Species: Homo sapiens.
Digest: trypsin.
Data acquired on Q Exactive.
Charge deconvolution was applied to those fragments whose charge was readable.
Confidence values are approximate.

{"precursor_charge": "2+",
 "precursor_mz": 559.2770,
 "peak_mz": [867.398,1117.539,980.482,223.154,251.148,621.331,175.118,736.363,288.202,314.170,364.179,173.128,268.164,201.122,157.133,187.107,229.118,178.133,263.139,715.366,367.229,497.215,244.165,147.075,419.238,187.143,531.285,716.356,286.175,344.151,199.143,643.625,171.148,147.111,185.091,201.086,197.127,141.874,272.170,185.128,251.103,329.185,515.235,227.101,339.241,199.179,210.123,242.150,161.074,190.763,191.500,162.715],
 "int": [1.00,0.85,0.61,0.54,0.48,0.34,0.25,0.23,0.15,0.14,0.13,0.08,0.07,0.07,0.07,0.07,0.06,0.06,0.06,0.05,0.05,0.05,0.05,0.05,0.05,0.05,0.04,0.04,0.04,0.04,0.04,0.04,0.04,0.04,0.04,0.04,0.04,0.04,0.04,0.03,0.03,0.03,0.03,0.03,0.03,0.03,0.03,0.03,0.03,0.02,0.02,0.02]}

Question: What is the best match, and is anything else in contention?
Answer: HLMDFLADR, very strong, 99%

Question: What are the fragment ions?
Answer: 157.133 = LA-28 internal, 175.118 = y1, 185.128 = LA internal, 223.154 = a2, 251.148 = b2, 344.151 = y3-17, 364.179 = b3-18, 497.215 = b4, 621.331 = y5, 736.363 = y6, 867.398 = y7, 980.482 = y8, 1117.539 = p

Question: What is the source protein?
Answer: Complement component 1 Q subcomponent-binding protein, mitochondrial (C1QBP, Q07021), residues 238 to 246.